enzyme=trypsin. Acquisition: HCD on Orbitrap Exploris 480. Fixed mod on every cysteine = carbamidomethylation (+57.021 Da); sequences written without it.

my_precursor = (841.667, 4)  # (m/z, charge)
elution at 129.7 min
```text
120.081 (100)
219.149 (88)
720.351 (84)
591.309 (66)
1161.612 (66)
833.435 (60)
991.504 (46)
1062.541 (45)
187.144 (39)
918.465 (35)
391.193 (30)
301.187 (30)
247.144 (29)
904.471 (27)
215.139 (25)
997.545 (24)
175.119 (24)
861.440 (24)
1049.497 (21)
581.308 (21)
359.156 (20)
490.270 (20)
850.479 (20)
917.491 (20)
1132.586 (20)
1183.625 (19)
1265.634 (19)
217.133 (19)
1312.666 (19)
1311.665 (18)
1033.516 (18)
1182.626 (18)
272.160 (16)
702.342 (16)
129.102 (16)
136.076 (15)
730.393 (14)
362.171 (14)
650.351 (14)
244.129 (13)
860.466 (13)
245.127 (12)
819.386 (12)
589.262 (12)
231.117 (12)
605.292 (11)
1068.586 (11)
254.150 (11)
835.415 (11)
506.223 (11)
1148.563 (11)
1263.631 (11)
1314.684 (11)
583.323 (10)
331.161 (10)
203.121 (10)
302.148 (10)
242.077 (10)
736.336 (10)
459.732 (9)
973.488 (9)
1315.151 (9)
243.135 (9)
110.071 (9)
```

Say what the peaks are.
175.119 = y1 +R; 391.193 = y3 +SE; 591.309 = y5 +TV; 720.351 = y6 +E; 833.435 = y7 +L; 904.471 = y8 +A; 991.504 = y9 +S; 1062.541 = y10 +A; 1161.612 = y11 +V; 581.308 = y11(2+); 247.144 = b2 +VF; 362.171 = b3 +D; 506.223 = b5 +SG; 605.292 = b6 +V; 736.336 = b7 +M; 702.342 = y6-H2O; 973.488 = y9-H2O; 219.149 = a2; 203.121 = VM-CO internal; 231.117 = VM internal; 243.135 = IE internal; 244.129 = SGV internal; 254.150 = SAL-H2O internal; 272.160 = SAL internal; 359.156 = DSGV internal; 110.071 = H immonium; 120.081 = F immonium

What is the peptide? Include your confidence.
VFDSGVMVIELQTHKEEEMVASALETVSER [0.99]
Probable second peptide in the scan: TLPDKLSYDVMVPFGPLAFMPGK [z=3] - 215.139 = b2; 301.187 = y3; 860.466 = y8; 917.491 = y9; 1033.516 = b9; 1132.586 = b10; 1263.631 = b11